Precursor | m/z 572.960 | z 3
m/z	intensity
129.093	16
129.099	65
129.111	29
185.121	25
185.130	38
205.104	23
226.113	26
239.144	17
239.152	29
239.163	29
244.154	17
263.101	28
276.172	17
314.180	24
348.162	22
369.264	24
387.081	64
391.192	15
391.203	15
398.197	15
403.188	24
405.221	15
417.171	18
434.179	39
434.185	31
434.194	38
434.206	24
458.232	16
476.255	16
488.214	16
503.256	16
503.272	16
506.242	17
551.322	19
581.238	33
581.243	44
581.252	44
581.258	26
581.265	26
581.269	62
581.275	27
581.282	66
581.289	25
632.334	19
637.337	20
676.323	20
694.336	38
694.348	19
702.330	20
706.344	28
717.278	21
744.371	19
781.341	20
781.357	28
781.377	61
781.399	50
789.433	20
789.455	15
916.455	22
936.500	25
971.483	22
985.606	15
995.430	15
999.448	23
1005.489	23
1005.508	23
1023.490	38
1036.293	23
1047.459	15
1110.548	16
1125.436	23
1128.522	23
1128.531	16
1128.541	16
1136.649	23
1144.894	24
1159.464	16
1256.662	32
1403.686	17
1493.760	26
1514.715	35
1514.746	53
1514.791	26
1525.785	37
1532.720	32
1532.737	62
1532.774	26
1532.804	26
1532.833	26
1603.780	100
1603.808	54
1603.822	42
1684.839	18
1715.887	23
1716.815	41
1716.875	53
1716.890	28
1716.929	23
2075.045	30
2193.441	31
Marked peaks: y4 = 434.19, y5 +F = 581.26, y6 +L = 694.34, y7 +S = 781.38, y7^2 = 391.19, y9 +AF = 999.45, y10 +E = 1128.52, y11 +K = 1256.66, y12 +F = 1403.69, y12^2 = 702.33, y13 +E = 1532.72, y14 +A = 1603.78, b2 +IA = 185.13, b3 +E = 314.18, b7 = 789.43, b8 +F = 936.50, b9 +S = 1023.49, y4-NH3 = 417.17, y6-H2O = 676.32, y10-H2O = 1110.55, y13-H2O = 1514.72, b9-H2O = 1005.51, b9-H2O^2 = 503.26, internal-AEF = 348.16, internal-FDK = 391.20, internal-EFK = 405.22, internal-AEFK = 476.26
Likeliest peptide: IAEFKEAFSLFDKDG [secure, 99%]
Matched intensity: 27%
Backbone bonds with an ion: 11 of 14
Organism: Homo sapiens
Observed mass: 1715.858 Da
Order not shown by the fragments: D12-G15

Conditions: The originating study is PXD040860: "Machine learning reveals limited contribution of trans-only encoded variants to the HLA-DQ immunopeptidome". The sample was prepared from Homo sapiens. The sample: run type: fraction series; strain: IHW09075; material: HLA-homozygous B lymphoblastoid cells; medium: RPMI with 15% fetal bovine serum and sodium pyruvate; extract: HLA-DQ-bound peptides (SPVL3 antibody affinity eluate); fraction: RP-HPLC fraction 24. The peptides were measured without protease digestion. The mass spectrometer used for acquisition was TripleTOF 5600.